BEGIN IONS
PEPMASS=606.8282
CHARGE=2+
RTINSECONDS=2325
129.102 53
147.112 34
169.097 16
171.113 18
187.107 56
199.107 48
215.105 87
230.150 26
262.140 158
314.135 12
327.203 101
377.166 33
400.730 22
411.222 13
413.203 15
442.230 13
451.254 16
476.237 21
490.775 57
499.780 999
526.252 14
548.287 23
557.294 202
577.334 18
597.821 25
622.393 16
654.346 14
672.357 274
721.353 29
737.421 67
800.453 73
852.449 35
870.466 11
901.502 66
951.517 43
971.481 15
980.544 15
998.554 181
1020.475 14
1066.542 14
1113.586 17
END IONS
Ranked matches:
1. VDPTKPVVDDK [very high, 99%]
Chemical formula: C53H89N13O19
Monoisotopic mass: 1211.6398 Da
Precursor mass error: +1.7 ppm
Intensity explained: 95%
Backbone bonds with an ion: 9 of 10
Measured neutral mass: 1211.642 Da
Explained peaks: 147.112 y1; 262.140 y2; 377.166 y3; 476.237 y4; 672.357 y6; 800.453 y7; 400.730 y7(2+); 901.502 y8; 451.254 y8(2+); 998.554 y9; 499.780 y9(2+); 1113.586 y10; 557.294 y10(2+); 215.105 b2; 413.203 b4; 737.421 b7; 951.517 b9; 1066.542 b10; 129.102 y1-18; 654.346 y6-18; 980.544 y9-18; 490.775 y9-18(2+); 548.287 y10-18(2+); 187.107 a2; 597.821 p-18(2+); 171.113 int PT-28; 199.107 int PT; 230.150 int TK; 314.135 int DPT; 327.203 int PTK; 411.222 int PVVD; 442.230 int DPTK; 526.252 int PVVDD; 622.393 int PTKPVV

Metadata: The proteins were cleaved with trypsin. Instrument for these spectra: LTQ Orbitrap Elite.